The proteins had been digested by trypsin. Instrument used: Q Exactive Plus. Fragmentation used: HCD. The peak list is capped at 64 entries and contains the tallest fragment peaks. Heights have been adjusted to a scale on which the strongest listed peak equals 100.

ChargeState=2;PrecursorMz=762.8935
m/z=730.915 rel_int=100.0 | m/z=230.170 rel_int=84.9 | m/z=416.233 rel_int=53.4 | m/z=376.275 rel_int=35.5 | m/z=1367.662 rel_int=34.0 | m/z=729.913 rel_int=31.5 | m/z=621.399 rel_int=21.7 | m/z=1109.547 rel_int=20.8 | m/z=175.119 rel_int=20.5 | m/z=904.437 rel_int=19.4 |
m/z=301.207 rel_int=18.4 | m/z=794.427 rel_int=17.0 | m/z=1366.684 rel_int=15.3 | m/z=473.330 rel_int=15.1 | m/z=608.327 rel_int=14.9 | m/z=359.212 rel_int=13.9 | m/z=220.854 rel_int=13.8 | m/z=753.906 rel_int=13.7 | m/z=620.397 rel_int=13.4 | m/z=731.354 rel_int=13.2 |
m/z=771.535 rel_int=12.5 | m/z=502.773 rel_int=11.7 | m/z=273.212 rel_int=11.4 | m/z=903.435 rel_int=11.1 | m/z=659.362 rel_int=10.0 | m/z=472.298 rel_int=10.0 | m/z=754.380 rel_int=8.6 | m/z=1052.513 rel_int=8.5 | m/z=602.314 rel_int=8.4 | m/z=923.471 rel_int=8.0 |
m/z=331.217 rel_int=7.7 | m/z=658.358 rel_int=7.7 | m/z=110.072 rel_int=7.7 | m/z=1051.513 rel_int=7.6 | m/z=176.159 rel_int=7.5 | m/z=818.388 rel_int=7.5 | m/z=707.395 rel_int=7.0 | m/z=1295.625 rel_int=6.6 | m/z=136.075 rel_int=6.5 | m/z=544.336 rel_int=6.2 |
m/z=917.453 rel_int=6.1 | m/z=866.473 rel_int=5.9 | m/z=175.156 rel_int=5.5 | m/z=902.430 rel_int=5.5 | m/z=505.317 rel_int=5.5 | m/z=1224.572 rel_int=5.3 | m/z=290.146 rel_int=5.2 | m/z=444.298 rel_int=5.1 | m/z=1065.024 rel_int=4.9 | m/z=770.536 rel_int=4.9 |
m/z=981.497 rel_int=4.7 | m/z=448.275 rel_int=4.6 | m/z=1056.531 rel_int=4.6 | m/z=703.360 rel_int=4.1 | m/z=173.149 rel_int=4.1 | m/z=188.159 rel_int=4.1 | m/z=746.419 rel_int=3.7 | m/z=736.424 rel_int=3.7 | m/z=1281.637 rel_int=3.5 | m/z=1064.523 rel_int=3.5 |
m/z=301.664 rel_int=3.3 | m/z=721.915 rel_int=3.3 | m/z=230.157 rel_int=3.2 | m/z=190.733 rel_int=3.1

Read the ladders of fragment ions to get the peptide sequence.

Precursor record: m/z 762.8935 | charge 2+ | neutral mass 1523.772 Da.

The y series goes from the C-terminus, and its starting value is water plus a proton (19.018):
y1 376.275: +357.257 = K(+229.16)
y2 505.317: +129.042 = E
y3 608.327: +103.010 = C
y4 707.395: +99.068 = V
y5 794.427: +87.032 = S
y6 923.471: +129.044 = E
y7 1109.547: +186.076 = W
y8 1224.572: +115.025 = D
MH+ minus the last y ion: 300.21 = A with the terminal +229.16

Beginning at a proton (1.007), read the b ions from the N-terminus:
b1 301.207: +300.200 = A with the terminal +229.16
b2 416.233: +115.026 = D
b3 602.314: +186.081 = W
b4 731.354: +129.040 = E
b5 818.388: +87.034 = S
b6 917.453: +99.065 = V
Delta (MH+ - H2O - last b): 589.32 = an unread stretch

The peptide matched here is (tmt)-ADWESVCEK(tmt); its mass is calculated as 1523.770 Da.

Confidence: 0.99
Peak assignments: {"tag ion": 230.17, "a1": 273.21, "b1": 301.21, "y1": 376.28, "b2": 416.23, "y2": 505.32, "b3": 602.31, "y3": 608.33, "a4": 703.36, "y4": 707.40, "b4": 731.35, "prec-NH3(2+)": 754.38, "y5": 794.43, "b5": 818.39, "b6": 917.45, "y6": 923.47, "y7": 1109.55, "y8": 1224.57}